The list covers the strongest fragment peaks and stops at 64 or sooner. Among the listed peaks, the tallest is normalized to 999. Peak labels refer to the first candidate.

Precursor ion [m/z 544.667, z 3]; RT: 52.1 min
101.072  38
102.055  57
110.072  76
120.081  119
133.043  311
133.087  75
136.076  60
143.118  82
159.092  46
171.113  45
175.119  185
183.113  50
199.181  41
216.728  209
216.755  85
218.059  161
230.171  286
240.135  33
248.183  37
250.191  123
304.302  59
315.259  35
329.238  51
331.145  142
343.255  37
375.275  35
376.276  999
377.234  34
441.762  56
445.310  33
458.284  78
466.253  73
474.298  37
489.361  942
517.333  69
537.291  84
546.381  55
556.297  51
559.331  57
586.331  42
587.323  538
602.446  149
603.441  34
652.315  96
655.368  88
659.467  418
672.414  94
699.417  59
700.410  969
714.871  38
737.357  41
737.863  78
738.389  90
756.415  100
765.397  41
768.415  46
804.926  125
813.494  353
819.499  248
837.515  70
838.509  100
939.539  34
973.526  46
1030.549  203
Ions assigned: 102.055 immonium E | 133.043 immonium C(cam) | 143.118 internal GL-CO | 171.113 internal GL | 218.059 internal C[+57.0215]G | 230.171 intact tag | 329.238 b1 | 331.145 internal IC[+57.0215]G | 376.276 y1 | 458.284 b2 | 489.361 y2 | 559.331 a3 | 587.323 b3 | 602.446 y3 | 659.467 y4 | 672.414 a4 | 700.410 b4 | 813.494 b5 | 819.499 y5 | 973.526 b6 | 1030.549 b7
Top hit: [+229.1629]-VEEIIC[+57.0215]GLIK[+229.1629] (confidence 0.99)
Mods: a TMT 6/10/11-plex tag on the N-terminus, carbamidomethylation on C6 and a TMT 6/10/11-plex tag on K10; Elemental formula: C68[13C]8H132N14[15N]2O20S; Monoisotopic mass: 1630.9734 Da; Intensity explained: 68%; Bonds covered: 9 of 9; Protein match: 5'-nucleotidase (Nt5c3a, A6K120); Taxon: Rattus norvegicus

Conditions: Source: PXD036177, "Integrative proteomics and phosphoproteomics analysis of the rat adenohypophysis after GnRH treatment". The analysed material came from Rattus norvegicus. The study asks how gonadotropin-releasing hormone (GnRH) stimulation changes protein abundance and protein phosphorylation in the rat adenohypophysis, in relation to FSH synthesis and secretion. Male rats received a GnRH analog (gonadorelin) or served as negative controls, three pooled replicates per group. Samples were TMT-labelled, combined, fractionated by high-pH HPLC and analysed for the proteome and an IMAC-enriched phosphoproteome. The sample: material: adenohypophysis; multiplexed conditions: negative control and GnRH (gonadorelin) treated. Digestion of the proteins employed trypsin. Tandem mass spectra were obtained on Q Exactive HF by means of HCD fragmentation.